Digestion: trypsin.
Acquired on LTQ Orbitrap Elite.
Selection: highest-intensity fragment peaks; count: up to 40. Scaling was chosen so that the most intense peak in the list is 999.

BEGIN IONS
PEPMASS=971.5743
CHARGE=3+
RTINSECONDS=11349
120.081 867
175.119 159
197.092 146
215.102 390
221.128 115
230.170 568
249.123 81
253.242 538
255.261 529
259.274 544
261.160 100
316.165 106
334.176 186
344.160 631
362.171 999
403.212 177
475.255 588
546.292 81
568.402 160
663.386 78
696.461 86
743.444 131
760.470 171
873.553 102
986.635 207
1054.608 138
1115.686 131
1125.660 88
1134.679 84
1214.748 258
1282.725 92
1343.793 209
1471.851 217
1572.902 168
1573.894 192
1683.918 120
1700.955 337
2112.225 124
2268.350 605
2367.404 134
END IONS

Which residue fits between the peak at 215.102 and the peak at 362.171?
A difference of 147.069 is observed; it matches phenylalanine (F), residue mass 147.068.

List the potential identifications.
(+42.01)-ATFLAVPLK(+229.16)QTQEVELIK(+229.16)PMR (prob. 99%)

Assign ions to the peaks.
120.081  Imm-F
175.119  y1
197.092  b2-H2O
215.102  b2
221.128  internal TF-CO
230.170  whole tag
249.123  internal TF
261.160  internal FL
334.176  a3
344.160  b3-H2O
362.171  b3
403.212  y3
475.255  b4
546.292  b5
568.402  internal PLK(+229.16)
696.461  internal PLK(+229.16)Q
743.444  y4-NH3
760.470  y4
873.553  y5
986.635  y6
1115.686  y7
1134.679  y15 2+
1214.748  y8
1343.793  y9
1471.851  y10
1572.902  y11
1573.894  y11 13C
1683.918  y12-NH3
1700.955  y12
2268.350  y15
2367.404  y16

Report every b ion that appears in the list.
b2, b3, b4 and b5.